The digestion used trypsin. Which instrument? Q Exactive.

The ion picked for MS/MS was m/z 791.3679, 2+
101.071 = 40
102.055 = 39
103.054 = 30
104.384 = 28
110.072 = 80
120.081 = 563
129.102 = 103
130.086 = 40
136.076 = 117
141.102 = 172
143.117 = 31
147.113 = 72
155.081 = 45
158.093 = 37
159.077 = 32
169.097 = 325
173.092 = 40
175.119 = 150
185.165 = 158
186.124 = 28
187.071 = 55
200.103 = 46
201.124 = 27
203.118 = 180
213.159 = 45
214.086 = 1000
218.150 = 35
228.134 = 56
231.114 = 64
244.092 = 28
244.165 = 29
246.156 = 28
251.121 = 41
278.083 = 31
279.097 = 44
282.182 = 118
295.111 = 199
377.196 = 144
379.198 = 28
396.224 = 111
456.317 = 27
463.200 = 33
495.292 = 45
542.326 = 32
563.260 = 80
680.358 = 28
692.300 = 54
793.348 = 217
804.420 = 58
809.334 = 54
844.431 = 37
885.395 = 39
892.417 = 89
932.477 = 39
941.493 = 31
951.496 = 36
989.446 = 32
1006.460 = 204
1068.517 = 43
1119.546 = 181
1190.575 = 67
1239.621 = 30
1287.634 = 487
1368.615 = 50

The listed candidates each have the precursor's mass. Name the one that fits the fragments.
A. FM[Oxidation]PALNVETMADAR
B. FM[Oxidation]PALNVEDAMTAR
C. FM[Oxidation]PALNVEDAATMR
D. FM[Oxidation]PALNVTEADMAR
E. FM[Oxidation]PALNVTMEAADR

FM[Oxidation]PALNVTEADMAR, labeled D.

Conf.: fairly high
Fragment ions:
- 102.055: E immonium
- 120.081: F immonium
- 158.093: y1-NH3
- 175.119: y1
- 231.114: b2-CH4SO
- 246.156: y2
- 282.182: int. PAL
- 295.111: b2
- 377.196: y3
- 396.224: int. PALN
- 463.200: b4
- 495.292: int. PALNV
- 563.260: y5
- 692.300: y6
- 793.348: y7
- 892.417: y8
- 1006.460: y9
- 1119.546: y10
- 1190.575: y11
- 1287.634: y12